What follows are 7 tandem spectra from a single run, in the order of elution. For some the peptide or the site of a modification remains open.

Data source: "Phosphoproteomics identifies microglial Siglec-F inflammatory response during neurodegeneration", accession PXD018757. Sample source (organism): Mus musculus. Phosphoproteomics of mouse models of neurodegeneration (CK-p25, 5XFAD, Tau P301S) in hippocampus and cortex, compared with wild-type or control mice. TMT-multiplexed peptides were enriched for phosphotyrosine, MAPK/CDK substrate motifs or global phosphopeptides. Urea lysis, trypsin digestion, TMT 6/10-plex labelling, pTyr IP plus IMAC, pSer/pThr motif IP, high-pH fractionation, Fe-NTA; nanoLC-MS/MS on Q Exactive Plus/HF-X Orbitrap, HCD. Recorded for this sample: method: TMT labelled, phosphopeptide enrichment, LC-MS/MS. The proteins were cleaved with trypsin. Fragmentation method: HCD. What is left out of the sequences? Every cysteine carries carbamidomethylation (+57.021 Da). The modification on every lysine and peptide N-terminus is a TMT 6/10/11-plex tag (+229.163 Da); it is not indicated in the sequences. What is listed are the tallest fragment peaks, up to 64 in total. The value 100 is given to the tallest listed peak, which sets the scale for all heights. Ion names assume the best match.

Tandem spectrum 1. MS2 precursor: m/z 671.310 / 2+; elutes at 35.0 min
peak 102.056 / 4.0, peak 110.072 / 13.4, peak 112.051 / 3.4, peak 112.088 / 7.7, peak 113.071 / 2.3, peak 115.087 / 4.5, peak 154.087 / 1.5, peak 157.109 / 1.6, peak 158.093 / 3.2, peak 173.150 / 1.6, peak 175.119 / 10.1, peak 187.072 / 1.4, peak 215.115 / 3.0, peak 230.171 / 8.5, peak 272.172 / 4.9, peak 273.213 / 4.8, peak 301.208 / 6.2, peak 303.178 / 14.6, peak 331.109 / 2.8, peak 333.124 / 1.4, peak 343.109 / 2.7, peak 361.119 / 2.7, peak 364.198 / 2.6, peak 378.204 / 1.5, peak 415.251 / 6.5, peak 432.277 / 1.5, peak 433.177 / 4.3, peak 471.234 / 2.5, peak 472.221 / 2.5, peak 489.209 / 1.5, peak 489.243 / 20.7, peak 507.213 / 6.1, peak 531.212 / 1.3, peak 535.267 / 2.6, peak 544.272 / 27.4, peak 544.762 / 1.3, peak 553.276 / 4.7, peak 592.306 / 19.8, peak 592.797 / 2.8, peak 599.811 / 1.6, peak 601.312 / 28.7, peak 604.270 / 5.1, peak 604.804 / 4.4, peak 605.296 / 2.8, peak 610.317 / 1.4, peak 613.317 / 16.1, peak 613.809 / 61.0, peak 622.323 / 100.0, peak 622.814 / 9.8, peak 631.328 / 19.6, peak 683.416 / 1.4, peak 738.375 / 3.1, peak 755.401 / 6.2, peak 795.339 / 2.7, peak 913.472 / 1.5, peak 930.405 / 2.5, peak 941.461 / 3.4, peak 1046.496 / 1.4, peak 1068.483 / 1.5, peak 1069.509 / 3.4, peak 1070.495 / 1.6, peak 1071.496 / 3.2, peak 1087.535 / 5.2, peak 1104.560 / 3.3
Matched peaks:
175.119 → y1 +R
303.178 → y3 +AG
489.243 → y5 +GE
604.270 → y6 +D
301.208 → b1 +A
415.251 → b2 +N
157.109 → y1-H2O
158.093 → y1-NH3
215.115 → y2-NH3
471.234 → y5-H2O
472.221 → y5-NH3
755.401 → b5-H3PO4
378.204 → b5-H3PO4^2
941.461 → b7-H3PO4
535.267 → b9-H3PO4^2
273.213 → a1
622.323 → parent-H3PO4^2
102.056 → Imm-E
112.088 → Imm-R-NH3
230.171 → cleaved tag
Candidate sequences:
1) ANS(+79.97)RDGEAGR	confident, 99%

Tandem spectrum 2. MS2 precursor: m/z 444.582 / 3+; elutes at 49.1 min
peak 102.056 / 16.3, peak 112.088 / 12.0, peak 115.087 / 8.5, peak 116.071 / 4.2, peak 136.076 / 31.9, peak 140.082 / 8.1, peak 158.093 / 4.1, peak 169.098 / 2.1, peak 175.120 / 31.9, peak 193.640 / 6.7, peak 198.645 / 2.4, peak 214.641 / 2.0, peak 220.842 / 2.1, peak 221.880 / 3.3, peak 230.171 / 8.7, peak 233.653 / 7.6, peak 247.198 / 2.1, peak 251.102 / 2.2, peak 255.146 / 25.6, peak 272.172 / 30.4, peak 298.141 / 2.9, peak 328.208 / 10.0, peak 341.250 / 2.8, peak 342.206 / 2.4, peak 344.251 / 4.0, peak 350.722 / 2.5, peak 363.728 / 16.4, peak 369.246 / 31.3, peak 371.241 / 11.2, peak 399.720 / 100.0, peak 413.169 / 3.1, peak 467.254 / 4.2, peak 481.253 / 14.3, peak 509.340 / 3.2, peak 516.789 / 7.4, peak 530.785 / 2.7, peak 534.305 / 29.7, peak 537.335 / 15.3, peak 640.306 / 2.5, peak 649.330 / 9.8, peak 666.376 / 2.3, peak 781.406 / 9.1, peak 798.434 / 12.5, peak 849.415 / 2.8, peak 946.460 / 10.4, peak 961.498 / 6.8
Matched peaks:
175.120 → y1 +R
272.172 → y2 +P
371.241 → y3 +V
534.305 → y4 +Y
649.330 → y5 +D
849.415 → y7 +AE
946.460 → y8 +P
193.640 → b1^2 +R
342.206 → b4^2 +PAE
798.434 → b5 +D
399.720 → b5^2
961.498 → b6 +Y
481.253 → b6^2
530.785 → b7^2 +V
158.093 → y1-NH3
255.146 → y2-NH3
233.653 → b2-NH3^2
537.335 → b3-NH3
666.376 → b4-NH3
781.406 → b5-NH3
169.098 → int PA
298.141 → int PAE
413.169 → int PAED
102.056 → Imm-E
112.088 → Imm-R-NH3
136.076 → Imm-Y
230.171 → cleaved tag
Candidate sequences:
1) RPAEDYVPR	confident, 99%

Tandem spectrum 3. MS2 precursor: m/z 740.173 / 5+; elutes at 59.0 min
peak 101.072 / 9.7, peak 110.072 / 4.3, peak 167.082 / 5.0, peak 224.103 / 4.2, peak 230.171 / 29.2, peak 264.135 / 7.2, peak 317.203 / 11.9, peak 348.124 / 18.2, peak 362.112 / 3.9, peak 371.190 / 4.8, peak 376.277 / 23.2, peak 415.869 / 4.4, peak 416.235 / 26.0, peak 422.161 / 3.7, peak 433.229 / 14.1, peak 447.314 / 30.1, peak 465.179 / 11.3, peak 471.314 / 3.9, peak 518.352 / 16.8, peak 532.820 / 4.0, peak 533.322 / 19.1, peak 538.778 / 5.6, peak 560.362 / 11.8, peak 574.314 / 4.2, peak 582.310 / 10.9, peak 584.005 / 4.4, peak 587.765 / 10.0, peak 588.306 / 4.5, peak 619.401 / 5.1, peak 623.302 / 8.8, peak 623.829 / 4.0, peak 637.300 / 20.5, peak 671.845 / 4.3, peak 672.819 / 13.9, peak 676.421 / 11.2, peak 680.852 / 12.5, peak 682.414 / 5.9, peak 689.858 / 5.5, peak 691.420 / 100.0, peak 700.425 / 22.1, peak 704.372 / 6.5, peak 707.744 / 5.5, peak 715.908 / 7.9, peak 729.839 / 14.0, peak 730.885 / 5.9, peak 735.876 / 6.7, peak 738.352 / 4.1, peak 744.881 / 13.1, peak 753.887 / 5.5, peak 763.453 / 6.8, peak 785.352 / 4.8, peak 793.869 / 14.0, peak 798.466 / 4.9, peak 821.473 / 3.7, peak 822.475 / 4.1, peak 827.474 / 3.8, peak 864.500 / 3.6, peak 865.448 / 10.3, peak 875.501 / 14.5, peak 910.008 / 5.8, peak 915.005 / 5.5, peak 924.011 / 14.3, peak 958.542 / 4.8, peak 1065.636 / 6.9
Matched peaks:
376.277 → y1 +K
447.314 → y2 +A
518.352 → y3 +A
619.401 → y4 +T
676.421 → y5 +G
763.453 → y6 +S
864.500 → y7 +T
798.466 → y12^2
875.501 → y14^2 +PG
584.005 → y14^3
704.372 → y17^3 +PPS(+79.97)
416.235 → b2 +AD
587.765 → b8^2
637.300 → b9^2 +V
672.819 → b10^2 +A
729.839 → b11^2 +N
793.869 → b12^2 +Q
910.008 → y15-H3PO4^2
958.542 → y16-H3PO4^2
865.448 → b6-H3PO4
433.229 → b6-H3PO4^2
538.778 → b8-H3PO4^2
588.306 → b9-H3PO4^2
623.829 → b10-H3PO4^2
680.852 → b11-H3PO4^2
744.881 → b12-H3PO4^2
785.352 → b12-NH3^2
362.112 → int PPS(+79.97)
101.072 → Imm-Q
110.072 → Imm-H
230.171 → cleaved tag
Candidate sequences:
1) ADHRSS(+79.97)PNVANQPPS(+79.97)PGGKGPYTSGTAAK	probable, 90%
2) ADHRS(+79.97)SPNVANQPPS(+79.97)PGGKGPYTSGTAAK	unlikely, 10%
Positional isomers that this scan does not fully resolve.

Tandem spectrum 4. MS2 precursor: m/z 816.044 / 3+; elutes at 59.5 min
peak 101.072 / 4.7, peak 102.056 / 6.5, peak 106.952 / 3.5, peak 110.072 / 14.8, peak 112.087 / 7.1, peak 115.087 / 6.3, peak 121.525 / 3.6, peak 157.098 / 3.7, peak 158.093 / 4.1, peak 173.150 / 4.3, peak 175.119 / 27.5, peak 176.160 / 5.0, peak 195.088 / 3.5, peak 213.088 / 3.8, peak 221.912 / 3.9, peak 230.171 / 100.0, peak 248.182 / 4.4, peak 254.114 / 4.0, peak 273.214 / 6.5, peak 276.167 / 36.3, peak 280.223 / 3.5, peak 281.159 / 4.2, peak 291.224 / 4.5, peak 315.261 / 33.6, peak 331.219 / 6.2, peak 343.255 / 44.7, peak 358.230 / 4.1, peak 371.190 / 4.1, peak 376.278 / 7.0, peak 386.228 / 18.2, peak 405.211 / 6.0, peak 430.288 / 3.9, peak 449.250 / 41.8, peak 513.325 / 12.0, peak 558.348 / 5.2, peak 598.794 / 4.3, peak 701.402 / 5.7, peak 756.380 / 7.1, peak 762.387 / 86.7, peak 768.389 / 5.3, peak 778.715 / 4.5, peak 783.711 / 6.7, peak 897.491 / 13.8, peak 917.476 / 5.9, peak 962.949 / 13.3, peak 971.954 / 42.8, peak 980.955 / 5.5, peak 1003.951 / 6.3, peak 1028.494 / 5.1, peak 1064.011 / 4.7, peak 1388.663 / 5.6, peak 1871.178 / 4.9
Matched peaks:
175.119 → y1 +R
276.167 → y2 +T
405.211 → y3 +E
281.159 → y4^2 +R
386.228 → y6^2 +PL
343.255 → b1 +L
701.402 → b5
917.476 → b7 +SE
158.093 → y1-NH3
897.491 → y8-H3PO4
449.250 → y8-H3PO4^2
315.261 → a1
101.072 → Imm-Q
102.056 → Imm-E
112.087 → Imm-R-NH3
230.171 → cleaved tag
Candidate sequences:
1) LPSSSSEM(+15.99)GSQDGS(+79.97)PLRETR	probable, 90%

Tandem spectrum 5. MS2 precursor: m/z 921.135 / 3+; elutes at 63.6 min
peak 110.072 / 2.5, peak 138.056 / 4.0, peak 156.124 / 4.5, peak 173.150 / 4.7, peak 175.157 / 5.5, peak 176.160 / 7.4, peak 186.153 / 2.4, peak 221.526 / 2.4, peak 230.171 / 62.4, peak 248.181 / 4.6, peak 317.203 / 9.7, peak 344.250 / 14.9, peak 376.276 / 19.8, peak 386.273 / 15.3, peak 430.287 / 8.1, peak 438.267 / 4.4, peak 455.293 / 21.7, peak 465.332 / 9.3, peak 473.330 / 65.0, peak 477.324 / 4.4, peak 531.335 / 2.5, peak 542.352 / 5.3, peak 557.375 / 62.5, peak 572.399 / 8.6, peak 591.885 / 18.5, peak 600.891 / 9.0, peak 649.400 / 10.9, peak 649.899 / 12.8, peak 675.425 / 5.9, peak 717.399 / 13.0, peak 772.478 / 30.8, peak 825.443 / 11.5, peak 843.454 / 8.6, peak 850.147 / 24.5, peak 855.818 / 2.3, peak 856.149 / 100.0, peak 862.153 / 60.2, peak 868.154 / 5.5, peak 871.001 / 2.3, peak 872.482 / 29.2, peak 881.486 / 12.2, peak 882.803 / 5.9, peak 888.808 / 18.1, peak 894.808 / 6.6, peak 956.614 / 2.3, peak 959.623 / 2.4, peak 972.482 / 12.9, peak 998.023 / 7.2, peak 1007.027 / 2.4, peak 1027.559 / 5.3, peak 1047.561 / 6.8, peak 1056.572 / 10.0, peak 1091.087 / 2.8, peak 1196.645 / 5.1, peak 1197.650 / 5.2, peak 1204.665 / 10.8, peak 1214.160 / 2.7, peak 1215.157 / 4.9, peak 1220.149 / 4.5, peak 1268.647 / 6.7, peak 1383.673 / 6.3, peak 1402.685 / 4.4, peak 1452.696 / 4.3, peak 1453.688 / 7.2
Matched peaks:
376.276 → y1 +K
473.330 → y2 +P
572.399 → y3 +V
465.332 → y4^2 +K
557.375 → y6^2 +PS
386.273 → b1 +R
591.885 → y7-H3PO4^2
649.400 → y8-H3PO4^2
871.001 → y12-H3PO4^2
455.293 → b2-H3PO4
825.443 → b6-H3PO4
1268.647 → b10-H3PO4
1383.673 → b11-H3PO4
542.352 → int PSK
230.171 → cleaved tag
649.899 → y8-H3PO4^2 M+1
Candidate sequences:
1) RS(+79.97)PSADQSLDDS(+79.97)PSKVPK	likely, 80%
2) RSPSADQS(+79.97)LDDS(+79.97)PSKVPK	unlikely, 10%
3) RSPS(+79.97)ADQSLDDS(+79.97)PSKVPK	unlikely, 5%
Positional isomers that this scan does not fully resolve.

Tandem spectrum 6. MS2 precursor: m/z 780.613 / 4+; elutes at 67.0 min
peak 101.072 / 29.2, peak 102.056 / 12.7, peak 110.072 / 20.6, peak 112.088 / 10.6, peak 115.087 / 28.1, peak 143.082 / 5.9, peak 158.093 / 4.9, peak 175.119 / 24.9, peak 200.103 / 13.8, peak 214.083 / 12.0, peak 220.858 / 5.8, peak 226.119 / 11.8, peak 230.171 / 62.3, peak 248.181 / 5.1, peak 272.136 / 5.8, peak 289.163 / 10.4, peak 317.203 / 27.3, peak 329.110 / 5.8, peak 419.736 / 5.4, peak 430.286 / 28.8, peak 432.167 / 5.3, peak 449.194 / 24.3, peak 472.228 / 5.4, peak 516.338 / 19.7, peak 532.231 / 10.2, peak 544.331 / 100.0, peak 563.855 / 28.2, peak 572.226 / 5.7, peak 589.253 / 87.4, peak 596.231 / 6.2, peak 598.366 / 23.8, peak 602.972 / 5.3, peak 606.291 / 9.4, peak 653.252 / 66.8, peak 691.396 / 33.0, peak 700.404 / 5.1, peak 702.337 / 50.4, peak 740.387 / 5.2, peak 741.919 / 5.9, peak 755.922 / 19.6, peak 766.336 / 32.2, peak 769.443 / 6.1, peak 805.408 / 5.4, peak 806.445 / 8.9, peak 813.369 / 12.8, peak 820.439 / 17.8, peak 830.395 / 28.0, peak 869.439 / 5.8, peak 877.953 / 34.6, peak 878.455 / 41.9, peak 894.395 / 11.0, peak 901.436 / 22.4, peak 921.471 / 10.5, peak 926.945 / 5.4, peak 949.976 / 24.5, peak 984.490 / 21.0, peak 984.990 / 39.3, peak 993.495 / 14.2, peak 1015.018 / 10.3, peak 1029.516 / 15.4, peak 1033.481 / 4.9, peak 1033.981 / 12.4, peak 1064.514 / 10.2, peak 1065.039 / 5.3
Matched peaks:
175.119 → y1 +R
289.163 → y2 +N
449.194 → y3 +C
596.231 → y4 +M(+15.99)
653.252 → y5 +G
766.336 → y6 +L
894.395 → y7 +Q
317.203 → b1 +S
430.286 → b2 +L
544.331 → b3 +N
769.443 → b5 +PQ
563.855 → b6^2 +K
740.387 → b9^2 +S(+79.97)GE
926.945 → b12^2 +EED
158.093 → y1-NH3
272.136 → y2-NH3
432.167 → y3-NH3
532.231 → y4-CH4SO
589.253 → y5-CH4SO
702.337 → y6-CH4SO
830.395 → y7-CH4SO
901.436 → y8-CH4SO
598.366 → b7-H3PO4^2
691.396 → b9-H3PO4^2
755.922 → b10-H3PO4^2
820.439 → b11-H3PO4^2
877.953 → b12-H3PO4^2
921.471 → b13-H3PO4^2
949.976 → b14-H3PO4^2
993.495 → b15-H3PO4^2
1033.481 → b15-H2O^2
1033.981 → b15-NH3^2
516.338 → a3
115.087 → int AA-CO
143.082 → int AA
200.103 → int AQ
226.119 → int PQ
101.072 → Imm-Q
102.056 → Imm-E
112.088 → Imm-R-NH3
230.171 → cleaved tag
878.455 → b12-H3PO4^2 M+1
Candidate sequences:
1) SLNPQKS(+79.97)GEEEDSGSAAQLGM(+15.99)CNR	confident, 99%

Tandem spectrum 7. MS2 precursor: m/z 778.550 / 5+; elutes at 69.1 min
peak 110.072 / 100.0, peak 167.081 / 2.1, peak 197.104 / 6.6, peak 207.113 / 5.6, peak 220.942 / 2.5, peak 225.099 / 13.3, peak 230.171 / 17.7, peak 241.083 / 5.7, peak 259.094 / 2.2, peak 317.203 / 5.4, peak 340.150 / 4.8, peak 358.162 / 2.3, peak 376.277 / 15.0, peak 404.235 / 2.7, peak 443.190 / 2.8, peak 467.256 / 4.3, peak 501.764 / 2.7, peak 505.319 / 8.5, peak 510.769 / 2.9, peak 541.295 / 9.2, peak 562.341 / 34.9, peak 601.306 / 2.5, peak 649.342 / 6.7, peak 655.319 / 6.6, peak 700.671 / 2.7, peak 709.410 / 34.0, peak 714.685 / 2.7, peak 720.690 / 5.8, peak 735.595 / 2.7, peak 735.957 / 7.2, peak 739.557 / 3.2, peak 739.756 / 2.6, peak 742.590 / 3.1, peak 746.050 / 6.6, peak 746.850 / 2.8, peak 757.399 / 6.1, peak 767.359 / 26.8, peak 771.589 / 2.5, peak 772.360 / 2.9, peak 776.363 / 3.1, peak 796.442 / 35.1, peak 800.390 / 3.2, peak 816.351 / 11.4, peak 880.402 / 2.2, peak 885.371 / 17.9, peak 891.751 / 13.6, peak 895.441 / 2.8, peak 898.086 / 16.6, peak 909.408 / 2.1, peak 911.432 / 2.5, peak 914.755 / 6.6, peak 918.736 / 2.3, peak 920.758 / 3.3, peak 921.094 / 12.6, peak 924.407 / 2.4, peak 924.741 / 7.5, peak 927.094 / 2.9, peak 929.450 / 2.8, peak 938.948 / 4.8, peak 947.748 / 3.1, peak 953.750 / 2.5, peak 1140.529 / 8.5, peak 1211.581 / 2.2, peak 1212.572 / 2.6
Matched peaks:
376.277 → y1 +K
505.319 → y2 +E
562.341 → y3 +G
709.410 → y4 +F
796.442 → y5 +S
467.256 → y6^2 +H
317.203 → b1 +S
404.235 → b2 +S
541.295 → b3 +H
816.351 → b5 +CD
501.764 → y7-H3PO4^2
885.371 → b6-H3PO4
443.190 → b6-H3PO4^2
776.363 → b12-H3PO4^2
197.104 → int SH-CO
225.099 → int SH
340.150 → int EID-H2O
358.162 → int EID
110.072 → Imm-H
230.171 → cleaved tag
Candidate sequences:
1) SSHCDS(+79.97)PPRSQTPQDTNRAEIDS(+79.97)HSFGEK	unlikely, 35%
2) SSHCDS(+79.97)PPRSQTPQDT(+79.97)NRAEIDSHSFGEK	unlikely, 30%
3) SSHCDS(+79.97)PPRSQT(+79.97)PQDTNRAEIDSHSFGEK	unlikely, 10%
4) SSHCDS(+79.97)PPRS(+79.97)QTPQDTNRAEIDSHSFGEK	unlikely, 5%
Positional isomers that this scan does not fully resolve.